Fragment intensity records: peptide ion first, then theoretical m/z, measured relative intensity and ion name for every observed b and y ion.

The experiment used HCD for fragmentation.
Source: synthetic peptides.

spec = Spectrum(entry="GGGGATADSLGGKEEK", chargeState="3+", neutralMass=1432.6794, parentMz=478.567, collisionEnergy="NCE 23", peakList=[(567.786, 100, "y11^2+"), (660.326, 88, "y14^2+"), (631.815, 42, "y13^2+"), (603.304, 39, "y12^2+"), (517.262, 33, "y10^2+"), (115.050, 21, "b2"), (300.130, 18, "b5"), (172.072, 12, "b3"), (229.093, 10, "b4"), (481.743, 10, "y9^2+"), (472.215, 6, "b7"), (647.336, 5, "y6"), (276.155, 4, "y2"), (424.230, 3, "y8^2+"), (401.178, 3, "b6"), (147.113, 2, "y1"), (962.479, 2, "y9"), (688.836, 2, "y15^2+"), (590.314, 1, "y5"), (847.452, 1, "y8"), (324.172, 1, "y6^2+"), (579.773, 1, "b14^2+"), (760.420, 1, "y7"), (405.198, 1, "y3")])

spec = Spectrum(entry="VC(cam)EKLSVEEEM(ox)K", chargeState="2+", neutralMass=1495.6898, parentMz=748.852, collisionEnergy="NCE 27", peakList=[(717.360, 100, "b6"), (867.376, 28, "y7"), (699.318, 24, "y11^2+"), (980.461, 20, "y8"), (260.106, 17, "b2"), (630.328, 16, "b5"), (294.148, 13, "y2"), (1237.598, 13, "y10"), (389.149, 12, "b3"), (1108.555, 9, "y9"), (681.276, 9, "y5"), (619.303, 7, "y10^2+"), (552.233, 7, "y4"), (1203.556, 7, "b10"), (517.244, 6, "b4"), (816.428, 6, "b7"), (945.471, 6, "b8"), (780.344, 5, "y6"), (1074.514, 5, "b9"), (554.781, 4, "y9^2+"), (423.191, 4, "y3"), (1350.592, 3, "b11"), (147.113, 3, "y1"), (675.799, 2, "b11^2+"), (1397.629, 1, "y11")])

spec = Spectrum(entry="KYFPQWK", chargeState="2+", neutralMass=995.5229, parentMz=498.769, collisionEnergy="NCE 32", peakList=[(558.303, 100, "y4"), (705.372, 53, "y5"), (333.192, 43, "y2"), (868.435, 36, "y6"), (147.113, 14, "y1"), (439.234, 10, "b3"), (292.166, 8, "b2"), (664.345, 7, "b5"), (461.251, 7, "y3"), (850.425, 3, "b6"), (353.190, 1, "y5^2+"), (279.655, 1, "y4^2+"), (332.676, 1, "b5^2+"), (268.647, 1, "b4^2+")])

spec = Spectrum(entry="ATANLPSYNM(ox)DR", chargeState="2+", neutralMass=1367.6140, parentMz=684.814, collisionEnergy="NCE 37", peakList=[(898.372, 100, "y7"), (173.092, 52, "b2"), (175.119, 52, "y1"), (358.172, 39, "b4"), (471.256, 25, "b5"), (449.690, 22, "y7^2+"), (801.320, 20, "y6"), (551.224, 9, "y4"), (714.288, 9, "y5"), (244.129, 7, "b3"), (290.146, 7, "y2"), (1011.456, 5, "y8"), (1125.499, 4, "y9"), (437.181, 3, "y3"), (1196.536, 2, "y10"), (506.232, 1, "y8^2+")])

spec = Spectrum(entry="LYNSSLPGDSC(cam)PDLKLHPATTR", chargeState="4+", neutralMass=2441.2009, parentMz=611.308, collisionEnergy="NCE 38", peakList=[(545.304, 100, "y5"), (682.363, 47, "y6"), (882.939, 43, "y16^2+"), (795.447, 37, "y7"), (624.857, 35, "y11^2+"), (1248.706, 27, "y11"), (588.961, 20, "y16^3+"), (834.412, 19, "y15^2+"), (518.817, 17, "y9^2+"), (277.155, 17, "b2"), (175.119, 16, "y1"), (923.542, 16, "y8"), (748.388, 11, "y13^2+"), (1036.626, 11, "y9"), (273.156, 8, "y5^2+"), (448.251, 8, "y4"), (704.872, 8, "y12^2+"), (391.198, 6, "b3"), (462.275, 6, "y8^2+"), (341.685, 6, "y6^2+"), (805.901, 5, "y14^2+"), (377.214, 5, "y3"), (576.330, 5, "y10^2+"), (276.167, 4, "y2"), (1151.653, 4, "y10"), (1083.534, 4, "y20^2+"), (478.230, 4, "b4"), (416.907, 2, "y11^3+"), (633.309, 2, "b17^3+"), (398.227, 2, "y7^2+")])

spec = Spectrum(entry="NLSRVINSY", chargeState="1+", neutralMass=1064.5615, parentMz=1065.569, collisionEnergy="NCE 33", peakList=[(471.267, 100, "b4"), (228.134, 76, "b2"), (884.495, 49, "b8"), (797.463, 41, "b7"), (570.336, 34, "b5"), (683.420, 29, "b6"), (315.166, 23, "b3"), (838.442, 21, "y7"), (751.410, 20, "y6"), (383.156, 12, "y3"), (951.526, 10, "y8"), (496.240, 7, "y4"), (595.309, 6, "y5"), (269.113, 5, "y2")])

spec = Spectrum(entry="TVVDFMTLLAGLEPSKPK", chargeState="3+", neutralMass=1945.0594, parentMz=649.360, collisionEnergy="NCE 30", peakList=[(201.123, 100, "b2"), (873.479, 87, "y16^2+"), (855.493, 47, "y8"), (926.531, 37, "y9"), (556.345, 32, "y5"), (823.945, 27, "y15^2+"), (1039.615, 27, "y10"), (244.166, 16, "y2"), (766.431, 15, "y14^2+"), (685.388, 11, "y6"), (798.472, 8, "y7"), (147.113, 8, "y1"), (1253.746, 7, "y12"), (692.897, 7, "y13^2+"), (627.377, 7, "y12^2+"), (520.311, 6, "y10^2+")])

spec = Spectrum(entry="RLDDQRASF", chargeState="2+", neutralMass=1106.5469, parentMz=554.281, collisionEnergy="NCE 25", peakList=[(608.315, 100, "y5"), (500.246, 100, "b4"), (385.219, 16, "b3"), (723.342, 13, "y6"), (392.707, 8, "b6^2+"), (471.741, 6, "b8^2+"), (253.118, 5, "y2"), (166.086, 4, "y1"), (428.225, 3, "b7^2+"), (951.453, 3, "y8"), (270.192, 1, "b2"), (628.305, 1, "b5")])

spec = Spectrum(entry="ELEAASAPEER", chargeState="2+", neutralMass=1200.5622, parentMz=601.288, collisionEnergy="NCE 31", peakList=[(688.326, 100, "y6"), (759.363, 73, "y7"), (830.400, 70, "y8"), (530.257, 63, "y4"), (959.443, 50, "y9"), (601.294, 47, "y5"), (243.134, 26, "b2"), (304.162, 18, "y2"), (372.177, 12, "b3"), (175.119, 11, "y1"), (443.214, 4, "b4"), (514.251, 1, "b5"), (433.204, 1, "y3"), (301.151, 1, "y5^2+")])

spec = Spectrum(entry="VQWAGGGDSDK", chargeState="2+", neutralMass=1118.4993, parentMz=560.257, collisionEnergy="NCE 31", peakList=[(892.380, 100, "y9"), (228.134, 66, "b2"), (635.263, 45, "y7"), (706.300, 44, "y8"), (414.214, 10, "b3"), (578.242, 8, "y6"), (349.172, 7, "y3"), (147.113, 6, "y1"), (510.723, 4, "y10^2+"), (485.251, 4, "b4"), (521.220, 3, "y5"), (262.140, 3, "y2"), (446.693, 2, "y9^2+"), (464.199, 2, "y4"), (542.272, 2, "b5"), (353.654, 1, "y8^2+"), (1020.438, 1, "y10")])